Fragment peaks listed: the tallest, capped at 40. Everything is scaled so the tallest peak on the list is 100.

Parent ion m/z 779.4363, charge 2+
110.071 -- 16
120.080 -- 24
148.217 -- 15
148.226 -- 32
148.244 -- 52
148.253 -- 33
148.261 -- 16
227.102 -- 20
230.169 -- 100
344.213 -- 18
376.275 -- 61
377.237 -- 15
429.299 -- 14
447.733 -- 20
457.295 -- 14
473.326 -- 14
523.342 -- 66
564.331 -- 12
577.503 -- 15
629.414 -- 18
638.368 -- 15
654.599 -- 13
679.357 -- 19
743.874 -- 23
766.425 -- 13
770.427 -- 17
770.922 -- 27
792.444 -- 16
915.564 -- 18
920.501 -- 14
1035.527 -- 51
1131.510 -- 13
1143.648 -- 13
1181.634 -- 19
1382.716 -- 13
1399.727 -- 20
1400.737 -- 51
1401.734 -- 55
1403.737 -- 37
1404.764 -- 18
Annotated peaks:
- 120.080: immonium F
- 230.169: intact tag
- 376.275: y1
- 377.237: b1
- 523.342: y2
- 564.331: a3
- 638.368: y3
- 679.357: b4
- 766.425: y4
- 770.427: p-H2O^2
- 770.922: p-NH3^2
- 792.444: b5
- 920.501: b6
- 1035.527: b7
- 1181.634: y8
Sequence: (+229.16)-FNTSIQDFK(+229.16)
Confidence: near certain
Molecular formula: C66[13C]8H114N14[15N]2O20
Monoisotopic mass: 1556.8604 Da
Mass error: -1.5 ppm
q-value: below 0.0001
From protein: Spectrin alpha, erythrocytic 1 (SPTA1, A0ABI7X200)
Measured neutral mass: 1556.858 Da
Order not fixed by the main ion series: N2-S4

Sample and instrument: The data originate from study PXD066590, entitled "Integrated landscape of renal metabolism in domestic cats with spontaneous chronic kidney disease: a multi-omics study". Species of origin: Felis catus. Recorded for this sample: material: kidney medulla. The enzyme used for digestion was trypsin. Data acquired on Orbitrap Fusion Lumos.